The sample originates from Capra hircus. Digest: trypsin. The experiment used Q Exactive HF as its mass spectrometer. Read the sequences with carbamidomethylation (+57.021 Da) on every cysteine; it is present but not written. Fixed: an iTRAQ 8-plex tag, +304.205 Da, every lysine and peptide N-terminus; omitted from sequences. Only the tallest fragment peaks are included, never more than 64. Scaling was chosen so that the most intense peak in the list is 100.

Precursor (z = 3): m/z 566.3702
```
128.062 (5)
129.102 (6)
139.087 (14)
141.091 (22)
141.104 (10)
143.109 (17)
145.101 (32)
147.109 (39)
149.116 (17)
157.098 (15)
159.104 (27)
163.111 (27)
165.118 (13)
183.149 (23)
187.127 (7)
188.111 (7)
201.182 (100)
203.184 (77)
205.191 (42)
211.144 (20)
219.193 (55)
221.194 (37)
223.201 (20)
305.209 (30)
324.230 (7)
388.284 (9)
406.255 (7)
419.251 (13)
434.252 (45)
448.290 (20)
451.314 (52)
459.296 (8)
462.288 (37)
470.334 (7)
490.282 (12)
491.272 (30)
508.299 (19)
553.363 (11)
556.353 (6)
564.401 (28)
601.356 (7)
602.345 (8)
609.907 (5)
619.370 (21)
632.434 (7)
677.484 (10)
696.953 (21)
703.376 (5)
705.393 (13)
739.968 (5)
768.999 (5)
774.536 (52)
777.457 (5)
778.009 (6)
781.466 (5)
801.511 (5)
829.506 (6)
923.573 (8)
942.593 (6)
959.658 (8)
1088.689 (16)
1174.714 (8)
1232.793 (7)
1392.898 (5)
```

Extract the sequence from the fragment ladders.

The neutral mass of the precursor (m/z 566.3702, 3+) is 1696.089 Da.

y-ion ladder, read starting at the C-terminus, from H2O plus a proton (19.018):
y1 451.314: +432.296 = K(+304.21)
y2 564.401: +113.087 = L/I
y3 677.484: +113.083 = L/I
y4 774.536: +97.052 = P
MH+ exceeds the last y ion by 922.56, corresponding to a gap (residues unknown)

From a start of one proton (1.007), the b ions read from the N-terminal end:
b1 434.252: +433.245 = E with the terminal +304.21
b2 491.272: +57.020 = G
b3 923.573: +432.301 = K(+304.21)

The peptide assignment is EGKPLLK, for which the calculated mass is 1696.102 Da. The mass differences alone cannot distinguish L from I.

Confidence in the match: 0.99
Assigned peaks: 305.209 [tag ion], 406.255 [a1], 434.252 [b1], 451.314 [y1], 462.288 [b3(2+)], 491.272 [b2], 564.401 [y2], 632.434 [y6(2+)], 677.484 [y3], 774.536 [y4], 923.573 [b3]